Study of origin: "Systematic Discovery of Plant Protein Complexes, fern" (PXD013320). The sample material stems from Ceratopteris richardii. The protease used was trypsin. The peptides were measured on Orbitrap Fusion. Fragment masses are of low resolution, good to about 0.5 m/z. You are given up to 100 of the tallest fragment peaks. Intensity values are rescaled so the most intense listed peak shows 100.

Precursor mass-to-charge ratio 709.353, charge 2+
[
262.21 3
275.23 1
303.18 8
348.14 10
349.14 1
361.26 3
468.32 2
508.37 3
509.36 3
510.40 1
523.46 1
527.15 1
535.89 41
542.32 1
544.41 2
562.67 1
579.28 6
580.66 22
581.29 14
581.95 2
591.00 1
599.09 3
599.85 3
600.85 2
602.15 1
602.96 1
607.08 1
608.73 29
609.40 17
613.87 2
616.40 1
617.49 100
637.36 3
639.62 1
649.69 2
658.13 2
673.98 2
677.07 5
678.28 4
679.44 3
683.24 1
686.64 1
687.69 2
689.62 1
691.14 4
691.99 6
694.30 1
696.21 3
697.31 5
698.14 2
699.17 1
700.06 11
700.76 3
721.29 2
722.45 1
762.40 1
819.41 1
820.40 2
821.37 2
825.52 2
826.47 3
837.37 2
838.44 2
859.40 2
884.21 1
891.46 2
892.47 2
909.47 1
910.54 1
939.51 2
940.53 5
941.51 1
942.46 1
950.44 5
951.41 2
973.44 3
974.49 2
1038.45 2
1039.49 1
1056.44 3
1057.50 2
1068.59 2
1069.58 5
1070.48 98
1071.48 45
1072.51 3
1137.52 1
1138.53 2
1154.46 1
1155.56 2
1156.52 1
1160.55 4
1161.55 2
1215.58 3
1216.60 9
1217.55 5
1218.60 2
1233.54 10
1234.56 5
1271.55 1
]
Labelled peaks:
y4: 468.32
y5 +L: 581.29
y8 +NYD: 973.44
y9 +P: 1070.48
y9++: 535.89
y10 +Y: 1233.54
y10++: 617.49
y11++ +L: 673.98
b3 +ALY: 348.14
b8: 950.44
y10-H2O: 1215.58
y10-NH3: 1216.60
y10-H2O++ or y10-NH3++: 608.73
prec-H2O++: 700.06
b8 isotope: 951.41
y8 isotope: 974.49
y9 isotope: 1071.48
y10-NH3 isotope: 1217.55
y10 isotope: 1234.56
Call: ALYPNYDLSSFK (firm, 99%)
Mods: none
Molecular formula: C67H96N14O20
Bonds covered: 6 of 11
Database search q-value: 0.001
Taxon: Ceratopteris richardii